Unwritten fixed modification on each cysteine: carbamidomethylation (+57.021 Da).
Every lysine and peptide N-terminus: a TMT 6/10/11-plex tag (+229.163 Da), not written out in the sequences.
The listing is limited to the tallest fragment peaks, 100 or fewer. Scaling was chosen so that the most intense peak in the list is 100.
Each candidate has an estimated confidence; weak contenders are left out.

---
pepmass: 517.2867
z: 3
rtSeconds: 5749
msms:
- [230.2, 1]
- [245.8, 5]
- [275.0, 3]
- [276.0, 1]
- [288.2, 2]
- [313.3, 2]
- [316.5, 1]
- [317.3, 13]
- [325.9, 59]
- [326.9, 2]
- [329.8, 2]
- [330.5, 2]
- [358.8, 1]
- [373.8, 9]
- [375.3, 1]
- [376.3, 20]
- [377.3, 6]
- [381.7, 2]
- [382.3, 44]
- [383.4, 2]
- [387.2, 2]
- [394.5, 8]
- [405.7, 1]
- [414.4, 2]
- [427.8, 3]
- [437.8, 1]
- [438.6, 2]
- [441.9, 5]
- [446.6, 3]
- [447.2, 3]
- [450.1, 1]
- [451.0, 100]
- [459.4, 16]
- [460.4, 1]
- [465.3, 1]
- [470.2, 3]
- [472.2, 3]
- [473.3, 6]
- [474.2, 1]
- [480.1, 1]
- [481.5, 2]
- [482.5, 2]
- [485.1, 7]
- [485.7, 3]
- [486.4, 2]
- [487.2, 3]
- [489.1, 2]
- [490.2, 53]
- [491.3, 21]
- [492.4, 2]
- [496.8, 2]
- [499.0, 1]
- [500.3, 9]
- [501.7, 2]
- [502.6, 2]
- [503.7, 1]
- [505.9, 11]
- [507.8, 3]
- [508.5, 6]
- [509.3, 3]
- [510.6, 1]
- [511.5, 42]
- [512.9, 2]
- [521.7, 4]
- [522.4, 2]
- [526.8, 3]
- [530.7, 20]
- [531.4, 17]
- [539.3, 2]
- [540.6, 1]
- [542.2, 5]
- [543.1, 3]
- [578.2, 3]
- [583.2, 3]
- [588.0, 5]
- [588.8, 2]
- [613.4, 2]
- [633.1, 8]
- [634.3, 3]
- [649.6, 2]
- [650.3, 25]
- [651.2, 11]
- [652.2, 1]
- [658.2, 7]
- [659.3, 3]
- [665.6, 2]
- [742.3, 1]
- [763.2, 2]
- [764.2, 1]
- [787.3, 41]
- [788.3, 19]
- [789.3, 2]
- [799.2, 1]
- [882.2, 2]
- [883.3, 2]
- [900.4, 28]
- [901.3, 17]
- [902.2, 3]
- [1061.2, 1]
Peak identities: 376.3 = y1 +K; 490.2 = y2 +N; 650.3 = y3 +C; 325.9 = y3^2; 382.3 = y4^2 +L; 446.6 = y5^2 +E; 658.2 = b3 +ELW; 787.3 = b4 +E; 900.4 = b5 +L; 451.0 = b5^2; 473.3 = y2-NH3; 373.8 = y4-NH3^2; 521.7 = b6-H2O^2; 530.7 = b6^2 or y6-H2O^2; 511.5 = precursor-H2O^3; 377.3 = y1 13C; 474.2 = y2-NH3 13C; 491.3 = y2 13C; 651.2 = y3 13C; 659.3 = b3 13C; 788.3 = b4 13C; 901.3 = b5 13C
Proposed peptide: ELWELCNK - 0.99
PTMs: only the fixed ones
Theoretical neutral mass: 1548.8376 Da
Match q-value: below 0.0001
Source protein: Palmitoyltransferase ZDHHC21 (Zdhhc21, Q9D270)
Organism: Mus musculus

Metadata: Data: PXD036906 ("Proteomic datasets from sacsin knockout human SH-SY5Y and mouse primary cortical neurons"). organism=Mus musculus. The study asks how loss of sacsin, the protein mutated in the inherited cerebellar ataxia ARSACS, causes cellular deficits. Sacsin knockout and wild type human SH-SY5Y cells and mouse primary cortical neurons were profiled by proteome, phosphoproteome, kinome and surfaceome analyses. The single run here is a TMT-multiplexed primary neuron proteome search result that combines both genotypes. Protease: trypsin. Fragmentation: CID. Fragment masses are of low resolution, good to about 0.5 m/z.